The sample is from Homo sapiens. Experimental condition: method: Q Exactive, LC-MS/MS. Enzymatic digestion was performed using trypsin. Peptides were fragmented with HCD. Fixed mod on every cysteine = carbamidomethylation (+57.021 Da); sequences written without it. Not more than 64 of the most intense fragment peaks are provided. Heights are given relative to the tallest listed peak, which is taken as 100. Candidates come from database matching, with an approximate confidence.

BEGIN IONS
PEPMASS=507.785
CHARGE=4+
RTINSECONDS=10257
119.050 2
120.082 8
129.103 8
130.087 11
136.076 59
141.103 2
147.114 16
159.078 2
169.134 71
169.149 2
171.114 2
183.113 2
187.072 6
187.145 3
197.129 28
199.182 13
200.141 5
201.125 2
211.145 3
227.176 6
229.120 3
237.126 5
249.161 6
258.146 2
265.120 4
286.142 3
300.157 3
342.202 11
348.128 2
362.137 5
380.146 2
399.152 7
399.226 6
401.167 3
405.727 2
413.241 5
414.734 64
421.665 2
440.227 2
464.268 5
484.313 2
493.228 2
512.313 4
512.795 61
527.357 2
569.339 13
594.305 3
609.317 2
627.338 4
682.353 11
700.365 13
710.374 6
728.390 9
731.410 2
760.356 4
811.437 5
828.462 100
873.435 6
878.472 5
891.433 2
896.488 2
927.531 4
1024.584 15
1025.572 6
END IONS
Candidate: LLDAVDTYIPVPARDLEK - high, 99%
Molecular formula: C92H150N22O29 | Cleavages seen: 12 of 17 | Protein's organism: Homo sapiens
Identified fragments:
  147.114 y(1)
  731.410 y(6)
  828.462 y(7)
  414.734 y(7)^2
  927.531 y(8)
  464.268 y(8)^2
  1024.584 y(9)
  512.795 y(9)^2
  569.339 y(10)^2
  227.176 b(2)
  342.202 b(3)
  413.241 b(4)
  512.313 b(5)
  627.338 b(6)
  728.390 b(7)
  129.103 y(1)-H2O
  130.087 y(1)-NH3
  258.146 y(2)-H2O
  811.437 y(7)-NH3
  405.727 y(7)-H2O^2
  710.374 b(7)-H2O
  873.435 b(8)-H2O
  199.182 a(2)
  484.313 a(5)
  159.078 int DA-CO
  169.134 int PV-CO
  171.114 int AV
  187.072 int DA
  197.129 int PV
  201.125 int LD-CO
  211.145 int IP
  229.120 int LD
  237.126 int TY-CO
  265.120 int TY
  286.142 int DAV
  300.157 int LDA
  362.137 int DTY-H2O
  380.146 int DTY
  399.226 int LDAV
  401.167 int DAVD
  440.227 int PARD
  493.228 int DTYI
  682.353 int PARDLE
  136.076 Y immonium